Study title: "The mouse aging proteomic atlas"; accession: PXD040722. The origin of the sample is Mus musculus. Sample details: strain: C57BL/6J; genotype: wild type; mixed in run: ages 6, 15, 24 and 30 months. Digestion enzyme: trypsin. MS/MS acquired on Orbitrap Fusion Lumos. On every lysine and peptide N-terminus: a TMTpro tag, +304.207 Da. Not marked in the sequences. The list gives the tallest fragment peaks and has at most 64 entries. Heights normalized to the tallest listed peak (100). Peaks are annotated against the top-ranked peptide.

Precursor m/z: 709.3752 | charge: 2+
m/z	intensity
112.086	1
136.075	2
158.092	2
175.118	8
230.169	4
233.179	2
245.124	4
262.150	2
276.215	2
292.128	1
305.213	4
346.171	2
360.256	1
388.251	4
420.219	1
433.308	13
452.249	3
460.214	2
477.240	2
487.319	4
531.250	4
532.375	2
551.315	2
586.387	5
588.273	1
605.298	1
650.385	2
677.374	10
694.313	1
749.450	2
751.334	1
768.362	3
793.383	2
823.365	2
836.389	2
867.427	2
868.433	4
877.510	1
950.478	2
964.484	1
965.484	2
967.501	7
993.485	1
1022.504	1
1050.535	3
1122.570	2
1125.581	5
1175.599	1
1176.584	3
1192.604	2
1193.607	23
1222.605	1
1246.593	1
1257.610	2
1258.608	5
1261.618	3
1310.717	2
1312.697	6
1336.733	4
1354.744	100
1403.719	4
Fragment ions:
112.09 → immonium R-NH3
136.08 → immonium Y
158.09 → y1-NH3+
175.12 → y1+
245.12 → y2-NH3+
262.15 → y2+
305.21 → whole tag
346.17 → y3-NH3+
420.22 → y4+
452.25 → b1+
460.21 → y5-NH3+
477.24 → y5+
487.32 → b2-CH4SO+
551.32 → b2+
586.39 → b3-CH4SO+
588.27 → y6-NH3+
605.30 → y6+
650.39 → b3+
677.37 → p-CH4SO++
749.45 → b4-CH4SO+
751.33 → y7-NH3+
768.36 → y7+
867.43 → y8+
877.51 → b5-CH4SO+
Ranking:
#1 M(+15.99)VVYQGGTSR | high, 90%
Formula: C54[13C]7H101N15[15N]2O19S
Mass error: +0.2 ppm
Intensity explained: 22%
Protein: Villin-1 (Vil1, Q62468)
Location: 496-505
Neutral mass: 1416.736 Da
Stretches of unproven order: G7-T8